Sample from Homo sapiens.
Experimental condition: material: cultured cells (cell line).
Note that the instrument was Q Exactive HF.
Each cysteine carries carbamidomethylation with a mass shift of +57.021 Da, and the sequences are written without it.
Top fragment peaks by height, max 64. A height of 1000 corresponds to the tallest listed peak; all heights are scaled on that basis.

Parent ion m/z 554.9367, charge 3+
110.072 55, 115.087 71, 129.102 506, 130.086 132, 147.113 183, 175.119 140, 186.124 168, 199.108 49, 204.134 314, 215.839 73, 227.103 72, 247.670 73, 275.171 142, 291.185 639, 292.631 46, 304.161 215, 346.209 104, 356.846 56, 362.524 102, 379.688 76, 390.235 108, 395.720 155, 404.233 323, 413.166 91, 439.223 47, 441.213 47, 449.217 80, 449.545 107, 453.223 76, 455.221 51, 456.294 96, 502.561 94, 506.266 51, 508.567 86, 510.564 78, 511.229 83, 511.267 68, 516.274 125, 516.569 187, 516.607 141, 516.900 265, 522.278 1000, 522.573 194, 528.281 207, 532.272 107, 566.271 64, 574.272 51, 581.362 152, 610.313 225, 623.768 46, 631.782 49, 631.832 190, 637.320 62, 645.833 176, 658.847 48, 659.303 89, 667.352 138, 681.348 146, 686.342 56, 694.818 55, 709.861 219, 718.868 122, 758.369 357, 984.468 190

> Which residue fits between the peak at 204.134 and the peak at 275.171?
Observed 71.037, residue mass 71.037, matched to alanine (A).

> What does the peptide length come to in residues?
Residues: 15.

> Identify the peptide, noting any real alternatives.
{"RRKAS[Phospho]PEPEGEAAGK": "99%"}

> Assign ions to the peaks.
522.278  prec-H3PO4 3+
291.185  b5-H3PO4 2+
129.102  y1-H2O
758.369  y8
404.233  b7-H3PO4 2+
204.134  y2
610.313  b11-H3PO4 2+
709.861  b14-H3PO4 2+
984.468  y10
147.113  y1
645.833  b12-H3PO4 2+
186.124  y2-H2O
581.362  b5-H3PO4
681.348  b13-H3PO4 2+
275.171  y3
130.086  y1-NH3
532.272  y6
346.209  y4
413.166  internal EPEG
659.303  b11 2+
379.688  y8 2+
453.223  b7 2+
247.670  b4-H2O 2+
227.103  internal PE
566.271  b9 2+
694.818  b12 2+
199.108  internal PE-CO

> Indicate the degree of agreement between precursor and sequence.
Calculated m/z: 554.9368; error: -0.2 ppm.

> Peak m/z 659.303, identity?
The peak at m/z 659.303 is the ion b11 2+, which here means the first 11 residues (RRKASPEPEGE), charge 2+.